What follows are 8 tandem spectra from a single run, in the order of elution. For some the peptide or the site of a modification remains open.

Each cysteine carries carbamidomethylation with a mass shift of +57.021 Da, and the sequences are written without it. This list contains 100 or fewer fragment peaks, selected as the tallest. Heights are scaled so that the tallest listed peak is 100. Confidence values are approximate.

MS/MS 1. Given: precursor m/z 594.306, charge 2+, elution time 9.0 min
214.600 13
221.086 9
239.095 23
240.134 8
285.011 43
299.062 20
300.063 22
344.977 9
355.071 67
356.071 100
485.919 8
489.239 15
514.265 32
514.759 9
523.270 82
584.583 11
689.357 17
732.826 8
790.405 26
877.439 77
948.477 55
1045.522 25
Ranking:
  AAPASTK[Lactyl]QADR, highly likely
Modified residues: lactylation on K7
Calculated mass: 1186.5942 Da
Protein match: Nuclear mitotic apparatus protein 1 (NUMA1, Q14980)
Taxon: Homo sapiens
Precursor neutral mass: 1186.597 Da
Assigned peaks: b_3 240.134; y_4 489.239; y_9-H2O²⁺ 514.265; y_9-NH3²⁺ 514.759; y_9²⁺ 523.270; y_5 689.357; y_6 790.405; y_7 877.439; y_8 948.477; y_9 1045.522

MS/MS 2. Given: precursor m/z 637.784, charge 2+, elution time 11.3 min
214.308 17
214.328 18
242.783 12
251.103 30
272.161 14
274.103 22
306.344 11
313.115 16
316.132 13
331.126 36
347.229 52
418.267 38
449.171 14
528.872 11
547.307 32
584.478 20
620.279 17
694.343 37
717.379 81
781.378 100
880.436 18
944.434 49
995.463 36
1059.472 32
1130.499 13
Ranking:
  GSADYSM[Oxidation]EAK[Lactyl]K, highly likely
Modified residues: oxidation on M7 and lactylation on K10
Calculated mass: 1273.5496 Da
Protein match: Transducin-like enhancer protein 3 (TLE3, Q04726)
Taxon: Homo sapiens
Precursor neutral mass: 1273.553 Da
Assigned peaks: internal-YS 251.103; internal-AK[Lactyl] 272.161; internal-SAD 274.103; b_4-H2O 313.115; b_4 331.126; y_2 347.229; y_3 418.267; y_4 547.307; y_5 694.343; y_6-CH4SO 717.379; y_6 781.378; y_7-CH4SO 880.436; y_7 944.434; y_8-CH4SO 995.463; y_8 1059.472; y_9 1130.499

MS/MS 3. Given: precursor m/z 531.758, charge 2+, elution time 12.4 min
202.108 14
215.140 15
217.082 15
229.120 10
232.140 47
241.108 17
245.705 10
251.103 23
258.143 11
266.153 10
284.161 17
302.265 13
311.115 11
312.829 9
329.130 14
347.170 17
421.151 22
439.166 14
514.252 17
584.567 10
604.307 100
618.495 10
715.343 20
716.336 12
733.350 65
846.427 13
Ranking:
  ESIEGK[Lactyl]DGR, highly likely
Modified residues: lactylation on K6
Calculated mass: 1061.4989 Da
Protein match: Lysine-specific demethylase 3B (KDM3B, Q7LBC6)
Taxon: Homo sapiens
Precursor neutral mass: 1061.501 Da
Assigned peaks: b_2 217.082; y_2 232.140; internal-GK[Lactyl] 258.143; y_3 347.170; y_5 604.307; y_6-H2O 715.343; b_6 716.336; y_6 733.350; y_7 846.427

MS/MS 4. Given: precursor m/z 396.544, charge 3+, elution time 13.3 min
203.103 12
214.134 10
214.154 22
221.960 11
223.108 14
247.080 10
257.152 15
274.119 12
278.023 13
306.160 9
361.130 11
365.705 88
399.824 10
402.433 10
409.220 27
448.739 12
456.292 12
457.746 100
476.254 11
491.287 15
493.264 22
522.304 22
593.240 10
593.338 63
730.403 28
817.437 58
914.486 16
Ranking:
  TTAPSHAK[Lactyl]FR, more likely than not
Precursor neutral mass: 1186.610 Da
Assigned peaks: b_2 203.103; y_5²⁺ 365.705; y_6²⁺ 409.220; y_7-H2O²⁺ 448.739; y_7²⁺ 457.746; y_8²⁺ 493.264; y_3 522.304; y_4 593.338; y_5 730.403; y_6 817.437; y_7 914.486

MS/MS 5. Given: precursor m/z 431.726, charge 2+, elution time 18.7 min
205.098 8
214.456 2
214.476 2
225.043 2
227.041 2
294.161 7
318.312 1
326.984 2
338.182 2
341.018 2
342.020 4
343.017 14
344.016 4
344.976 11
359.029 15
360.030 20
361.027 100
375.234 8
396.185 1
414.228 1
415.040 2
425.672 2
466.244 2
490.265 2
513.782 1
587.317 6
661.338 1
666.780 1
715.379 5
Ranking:
  FGAPDK[Lactyl]R, highly likely
Modified residues: lactylation on K6
Calculated mass: 861.4345 Da
Protein match: Protein PRRC2A (PRRC2A, P48634)
Taxon: Homo sapiens
Precursor neutral mass: 861.437 Da
Assigned peaks: b_2 205.098; y_4²⁺ 294.161; y_2 375.234; y_3 490.265; y_4 587.317; y_6 715.379

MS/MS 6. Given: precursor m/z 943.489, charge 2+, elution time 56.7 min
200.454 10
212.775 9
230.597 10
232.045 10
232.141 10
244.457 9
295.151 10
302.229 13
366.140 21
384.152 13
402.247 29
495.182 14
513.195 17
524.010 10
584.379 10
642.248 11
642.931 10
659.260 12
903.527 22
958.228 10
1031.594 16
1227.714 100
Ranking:
  EGNTEQPVQTSK[Lactyl]IGLGR, about even
Precursor neutral mass: 1884.963 Da
Assigned peaks: y_2 232.141; b_4-H2O 384.152; y_4 402.247; b_5-H2O 513.195; b_6-NH3 642.248; b_6 659.260; y_8 903.527; y_9 1031.594; y_11 1227.714

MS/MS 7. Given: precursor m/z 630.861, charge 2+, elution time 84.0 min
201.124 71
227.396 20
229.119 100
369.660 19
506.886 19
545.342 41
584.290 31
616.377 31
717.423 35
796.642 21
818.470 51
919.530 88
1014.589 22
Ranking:
  DLLTTTAGK[Lactyl]LR, highly likely
Modified residues: lactylation on K9
Calculated mass: 1259.7085 Da
Protein match: Probable JmjC domain-containing histone demethylation protein 2C (JMJD1C, Q15652)
Taxon: Homo sapiens
Precursor neutral mass: 1259.707 Da
Assigned peaks: a_2 201.124; b_2 229.119; y_4 545.342; y_5 616.377; y_6 717.423; y_7 818.470; y_8 919.530; y_9-H2O 1014.589

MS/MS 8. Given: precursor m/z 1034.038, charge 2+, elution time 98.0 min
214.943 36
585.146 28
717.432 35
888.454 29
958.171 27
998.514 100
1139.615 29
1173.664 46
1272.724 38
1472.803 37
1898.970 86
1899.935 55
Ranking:
  APPVDDAEVDELVLQTK[Lactyl]R, less likely
Precursor neutral mass: 2066.061 Da
Assigned peaks: y_5 717.432; y_17²⁺ 998.514; y_9 1173.664; y_10 1272.724; y_12 1472.803; y_16 1898.970

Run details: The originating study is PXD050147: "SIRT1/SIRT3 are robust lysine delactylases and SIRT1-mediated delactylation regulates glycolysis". The specimen is from Homo sapiens. The proteins underwent trypsin digestion. Fragmentation was carried out by HCD, with Q Exactive HF as the instrument.